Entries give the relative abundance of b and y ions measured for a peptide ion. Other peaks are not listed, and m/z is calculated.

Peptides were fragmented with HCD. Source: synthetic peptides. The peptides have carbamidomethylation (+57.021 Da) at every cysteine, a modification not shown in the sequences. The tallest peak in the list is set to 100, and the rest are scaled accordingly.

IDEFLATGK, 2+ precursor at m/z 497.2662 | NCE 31
147.113 43 y1
204.134 16 y2
229.118 65 b2
245.155 2 y5++
305.182 57 y3
318.689 2 y6++
376.219 37 y4
489.303 42 y5
505.229 9 b4
636.372 49 y6
765.414 60 y7
790.398 1 b7
847.420 4 b8
880.441 100 y8

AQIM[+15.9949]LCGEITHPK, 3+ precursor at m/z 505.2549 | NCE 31
147.113 100 y1
191.116 3 y3++
200.103 43 b2
298.182 11 y5++
313.187 12 b3
362.703 2 y6++
381.224 7 y3
460.222 43 b4
471.229 2 y8++
482.272 19 y4
573.307 6 b5
595.356 25 y5
724.399 2 y6
733.337 6 b6
781.420 15 y7
790.359 11 b7

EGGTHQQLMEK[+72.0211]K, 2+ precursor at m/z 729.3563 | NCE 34
147.113 31 y1
187.071 2 b2
244.093 3 b3
345.140 1 b4
347.229 100 y2
369.662 1 b7++
426.204 2 b8++
476.271 23 y3
482.199 18 b5
557.290 28 y8++
607.312 31 y4
607.814 5 y9++
610.258 23 b6
636.324 7 y10++
664.835 12 y11++
738.317 25 b7
848.455 20 y6
851.401 31 b8
976.513 25 y7
982.441 27 b9
1111.484 42 b10
1113.572 15 y8
1214.620 1 y9
1271.641 1 y10
1311.600 10 b11

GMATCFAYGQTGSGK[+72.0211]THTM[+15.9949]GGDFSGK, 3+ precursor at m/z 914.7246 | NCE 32
147.113 23 y1
189.069 96 b2
204.134 23 y2
260.106 35 b3
277.134 2 y5++
291.166 54 y3
361.154 52 b4
438.235 73 y4
526.727 7 y10++
553.262 7 y5
577.251 4 y11++
610.283 5 y6
667.305 38 y7
705.820 10 y13++
739.290 8 b7
749.336 5 y14++
777.846 29 y15++
814.340 33 y8
828.370 12 y16++
845.864 2 b16++
892.399 8 y17++
920.910 100 y18++
959.375 5 b9
1002.442 67 y19++
1037.960 71 y20++
1052.447 10 y10
1111.495 6 y21++
1153.494 8 y11
1353.610 10 y12
1410.632 8 y13
1497.664 1 y14
1554.685 7 y15
1655.733 1 y16
1783.792 2 y17

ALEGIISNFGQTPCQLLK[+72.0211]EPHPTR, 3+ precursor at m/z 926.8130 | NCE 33
175.119 19 y1
185.128 55 b2
276.167 2 y2
314.171 9 b3
371.193 50 b4
373.219 69 y3
468.749 2 y7++
484.277 30 b5
510.278 7 y4
597.361 4 b6
607.331 100 y5
736.374 49 y6
936.490 48 y7
945.504 5 b9
1049.574 45 y8
1162.658 24 y9
1290.716 14 y10

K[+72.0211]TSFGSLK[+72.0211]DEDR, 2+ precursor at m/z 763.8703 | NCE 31
175.119 83 y1
290.146 6 y2
302.171 63 b2
389.203 30 b3
419.188 33 y3
467.727 6 y7++
534.215 45 y4
593.293 1 b5
613.288 15 y10++
619.301 11 b10++
680.325 1 b6
734.332 61 y5
847.416 34 y6
934.448 33 y7
991.469 97 y8
993.525 5 b8
1138.537 27 y9
1225.570 100 y10
1326.617 33 y11

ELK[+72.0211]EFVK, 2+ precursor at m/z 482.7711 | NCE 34
147.113 100 y1
243.134 3 b2
246.181 3 y2
361.708 2 y5++
393.250 2 y3
418.250 7 y6++
443.250 10 b3
522.292 4 y4
719.361 15 b5
722.408 5 y5
835.492 7 y6

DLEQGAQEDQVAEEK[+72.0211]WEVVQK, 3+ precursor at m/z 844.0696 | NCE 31
147.113 100 y1
229.118 78 b2
275.171 44 y2
358.161 93 b3
374.240 87 y3
473.308 53 y4
494.777 9 y7++
543.241 35 b5
602.351 44 y5
614.278 42 b6
708.872 5 y11++
742.337 15 b7
788.430 50 y6
871.379 26 b8
871.889 8 b15++
986.406 22 b9
988.546 14 y7
1022.995 7 y17++
1029.450 2 b17++
1078.985 5 b18++
1114.465 28 b10
1117.589 41 y8
1128.519 17 b19++
1151.545 3 y19++
1192.548 1 b20++
1213.533 7 b11
1246.631 29 y9
1284.570 6 b12
1317.668 40 y10
1413.613 3 b13
1542.655 4 b14

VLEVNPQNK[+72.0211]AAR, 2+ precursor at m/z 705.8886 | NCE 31
175.119 18 y1
213.160 60 b2
246.156 8 y2
317.193 6 y3
342.202 59 b3
380.209 1 y6++
428.735 26 y7++
441.271 5 b4
485.757 5 y8++
517.309 5 y4
535.291 2 y9++
555.314 4 b5
583.314 1 b10++
599.812 1 y10++
631.352 7 y5
656.354 1 y11++
759.411 8 y6
780.425 1 b7
856.464 100 y7
970.506 62 y8
1069.575 24 y9
1094.584 1 b9
1165.621 1 b10
1198.617 18 y10
1311.702 1 y11

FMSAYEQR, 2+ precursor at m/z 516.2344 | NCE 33
175.119 7 y1
279.116 8 b2
298.145 1 y4++
303.178 15 y2
366.148 2 b3
432.220 6 y3
595.283 15 y4
666.321 14 y5
753.353 100 y6
884.393 15 y7

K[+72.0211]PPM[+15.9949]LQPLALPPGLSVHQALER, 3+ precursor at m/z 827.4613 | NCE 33
175.119 6 y1
209.126 1 y3++
298.176 5 b2
304.162 1 y2
328.178 1 b5++
377.204 3 y6++
392.207 9 b6++
395.229 2 b3
417.246 1 y3
426.738 1 y7++
440.733 11 b7++
470.254 2 y8++
488.283 3 y4
497.276 4 b8++
526.796 1 y9++
532.794 3 b9++
542.264 5 b4
555.307 4 y10++
603.833 22 y11++
616.341 5 y5
652.359 100 y12++
655.348 4 b5
708.902 1 y13++
753.400 12 y6
783.407 31 b6
849.489 1 y16++
852.469 4 y7
939.501 10 y8
993.544 3 b8
1052.585 3 y9
1064.581 15 b9
1092.104 1 y20++
1109.606 9 y10
1177.665 12 b10
1206.659 38 y11
1303.712 56 y12
1416.796 4 y13
1487.833 2 y14
1697.970 2 y16

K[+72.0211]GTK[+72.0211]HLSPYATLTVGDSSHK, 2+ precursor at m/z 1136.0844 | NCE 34
258.145 26 b2
284.172 42 y2
359.193 29 b3
371.204 24 y3
458.236 47 y4
630.284 66 y6
696.367 100 b5
729.353 35 y7
809.452 42 b6
830.400 34 y8
896.484 57 b7
943.484 20 y9
1115.569 17 y11
1156.600 22 b9
1375.685 77 y13
1462.717 28 y14

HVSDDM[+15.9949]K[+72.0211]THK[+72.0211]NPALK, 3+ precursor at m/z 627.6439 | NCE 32
119.071 1 b2++
147.113 60 y1
237.135 100 b2
260.197 37 y2
324.167 3 b3
331.234 4 y3
351.132 2 b6++
428.287 27 y4
439.194 7 b4
440.256 10 y7++
451.190 3 b7++
490.780 5 y8++
501.713 1 b8++
542.330 13 y5
554.221 10 b5
570.243 4 b9++
590.838 4 y9++
664.356 8 y10++
670.301 5 b10++
701.256 4 b6
721.869 5 y11++
727.322 50 b11++
742.446 10 y6
775.849 5 b12++
779.383 15 y12++
811.367 20 b13++
822.898 42 y13++
867.909 3 b14++
872.433 15 y14++
879.505 15 y7
901.372 3 b7
980.552 10 y8
1002.420 2 b8
1180.668 2 y9
1339.595 1 b10
1442.731 1 y11
1453.638 1 b11

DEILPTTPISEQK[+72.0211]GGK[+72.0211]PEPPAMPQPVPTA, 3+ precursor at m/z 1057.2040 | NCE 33
191.103 15 y2
245.077 33 b2
288.155 100 y3
358.161 32 b3
387.224 1 y4
471.245 6 b4
484.277 10 y5
568.298 1 b5
612.335 1 y6
709.388 9 y7
770.393 3 b7
823.416 1 y16++
840.428 3 y8
867.446 1 b8
968.499 1 b17++
980.530 1 b9
987.504 1 y18++
1008.518 1 y10
1105.571 19 y11
1196.604 1 b11
1301.657 1 y24++
1324.663 1 b12
1331.666 5 y13
1524.779 1 b13
1638.822 1 b15
1838.938 2 b16